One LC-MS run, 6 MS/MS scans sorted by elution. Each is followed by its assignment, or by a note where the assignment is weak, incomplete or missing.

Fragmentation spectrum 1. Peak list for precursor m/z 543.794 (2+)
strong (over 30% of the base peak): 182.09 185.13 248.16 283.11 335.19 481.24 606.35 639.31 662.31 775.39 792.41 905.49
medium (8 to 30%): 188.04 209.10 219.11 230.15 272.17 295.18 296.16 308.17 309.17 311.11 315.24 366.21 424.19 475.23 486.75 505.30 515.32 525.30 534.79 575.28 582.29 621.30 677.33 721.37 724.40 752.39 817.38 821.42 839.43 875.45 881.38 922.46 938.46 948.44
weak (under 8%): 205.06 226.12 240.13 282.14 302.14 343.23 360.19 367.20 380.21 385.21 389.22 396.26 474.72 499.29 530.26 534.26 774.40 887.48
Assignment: unassigned

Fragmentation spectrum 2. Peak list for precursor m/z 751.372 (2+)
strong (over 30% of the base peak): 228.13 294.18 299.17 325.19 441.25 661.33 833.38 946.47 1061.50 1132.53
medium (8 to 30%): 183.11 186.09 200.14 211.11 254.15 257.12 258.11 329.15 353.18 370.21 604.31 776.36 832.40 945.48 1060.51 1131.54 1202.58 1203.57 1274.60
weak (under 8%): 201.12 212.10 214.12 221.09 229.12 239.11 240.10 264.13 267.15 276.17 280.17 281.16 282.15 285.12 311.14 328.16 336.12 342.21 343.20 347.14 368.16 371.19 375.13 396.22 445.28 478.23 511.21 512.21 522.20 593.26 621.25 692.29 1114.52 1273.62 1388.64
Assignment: LNAAADLGN[+0.9840]GYFFK
Confidence: firm, 99%
Residues the ladder does not order: F13-K14
Peak annotations: 294.18: y2 +FK; 604.31: y4 +YF; 661.33: y5 +G; 776.36: y6 +N[+0.9840]; 833.38: y7 +G; 946.47: y8 +L; 1132.53: y10 +AD; 1203.57: y11 +A; 1274.60: y12 +A; 1388.64: y13 +N; 228.13: b2 +LN; 299.17: b3 +A; 370.21: b4 +A; 441.25: b5 +A; 1061.50: b11; 276.17: y2-H2O; 1114.52: y10-H2O; 211.11: b2-NH3; 281.16: b3-H2O; 282.15: b3-NH3; 353.18: b4-NH3; 200.14: a2; 342.21: a4; 186.09: int(NA); 201.12: int(DL-CO); 214.12: int(AAA); 221.09: int(GY); 229.12: int(DL); 257.12: int(NAA); 258.11: int(AAD); 311.14: int(YF); 328.16: int(NAAA); 329.15: int(AAAD); 336.12: int(N[+0.9840]GY); 368.16: int(GYF); 371.19: int(AADL)

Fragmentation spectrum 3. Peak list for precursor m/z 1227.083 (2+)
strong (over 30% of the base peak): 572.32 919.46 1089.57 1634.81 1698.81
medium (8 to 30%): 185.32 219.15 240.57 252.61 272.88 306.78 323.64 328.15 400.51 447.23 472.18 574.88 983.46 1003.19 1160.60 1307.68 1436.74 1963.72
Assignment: VFSEGSFPTEFAGIYM[+15.9949]TPAQTR selected as M+1
Confidence: tentative, 60%
Peak annotations: 572.32: y5; 983.46: y8 +YM[+15.9949]T; 1698.81: y15; 919.46: y8-CH4SO; 1089.57: y10-CH4SO; 1160.60: y11-CH4SO; 1307.68: y12-CH4SO; 1634.81: y15-CH4SO; 219.15: a2; 328.15: int(PTE)

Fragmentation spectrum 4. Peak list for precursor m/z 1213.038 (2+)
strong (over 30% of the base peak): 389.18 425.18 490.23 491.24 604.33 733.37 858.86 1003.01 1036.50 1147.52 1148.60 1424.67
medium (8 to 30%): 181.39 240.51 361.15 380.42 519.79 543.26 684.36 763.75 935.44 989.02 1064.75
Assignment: MDSEYFNIPYQTAMEINETK selected as M+1
Confidence: good, 85%
Residues the ladder does not order: M1-I8, P9-Q11, T12-M14, N17-K20
Peak annotations: 491.24: y4; 604.33: y5 +I; 733.37: y6 +E; 1036.50: y9 +TAM; 1424.67: y12 +PYQ; 389.18: int(PYQ); 425.18: int(YFN); 490.23: int(PYQT)

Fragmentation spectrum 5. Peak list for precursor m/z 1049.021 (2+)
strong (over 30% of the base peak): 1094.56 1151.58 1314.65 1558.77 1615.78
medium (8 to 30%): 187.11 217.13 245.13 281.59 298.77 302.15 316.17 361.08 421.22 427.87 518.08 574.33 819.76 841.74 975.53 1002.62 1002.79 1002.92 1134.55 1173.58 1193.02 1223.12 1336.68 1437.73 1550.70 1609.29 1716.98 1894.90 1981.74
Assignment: VSFFGPFYGPYNVFALDR selected as M+1
Confidence: good, 90%
Residues the ladder does not order: V1-S2, P6-F7, P10-R18
Peak annotations: 1094.56: y9; 1151.58: y10 +G; 1314.65: y11 +Y; 1558.77: y13 +PF; 1615.78: y14 +G; 187.11: b2 +VS; 316.17: b3-H2O; 217.13: int(PF-CO); 245.13: int(PF); 302.15: int(FGP)

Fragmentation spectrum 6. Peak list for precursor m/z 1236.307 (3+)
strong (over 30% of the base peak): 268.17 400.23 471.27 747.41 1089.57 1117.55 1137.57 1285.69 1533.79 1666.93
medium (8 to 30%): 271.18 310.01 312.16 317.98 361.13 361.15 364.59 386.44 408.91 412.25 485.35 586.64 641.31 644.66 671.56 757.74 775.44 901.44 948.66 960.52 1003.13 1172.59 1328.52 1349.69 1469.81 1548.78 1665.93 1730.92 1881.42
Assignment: AGAVLDASDGFIYIGAGAVVEPVALLM[+15.9949]ENVYIAPGAR selected as M+1
Confidence: good, 90%
Residues the ladder does not order: A1-L5, D6-I12, Y13-L25, L26-M27, N29-V30, Y31-I32, P34-R37
Peak annotations: 400.23: y4; 471.27: y5 +A; 747.41: y7 +YI; 960.52: y9 +NV; 1089.57: y10 +E; 1349.69: y12 +LM[+15.9949]; 412.25: b5; 1117.55: b12; 1285.69: y12-CH4SO; 1469.81: y14-CH4SO; 1665.93: y16-CH4SO; 268.17: int(PVA); 1666.93: y16-CH4SO isotope

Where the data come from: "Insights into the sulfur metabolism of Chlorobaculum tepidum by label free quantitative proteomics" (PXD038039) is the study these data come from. The sample comes from Chlorobaculum tepidum TLS. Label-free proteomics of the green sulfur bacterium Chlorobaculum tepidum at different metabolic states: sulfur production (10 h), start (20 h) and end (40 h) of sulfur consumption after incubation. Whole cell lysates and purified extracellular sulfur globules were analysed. Sample details: material: whole cell lysate; time: 40 hours post incubation. The digesting enzyme was trypsin. The method of fragmentation was HCD.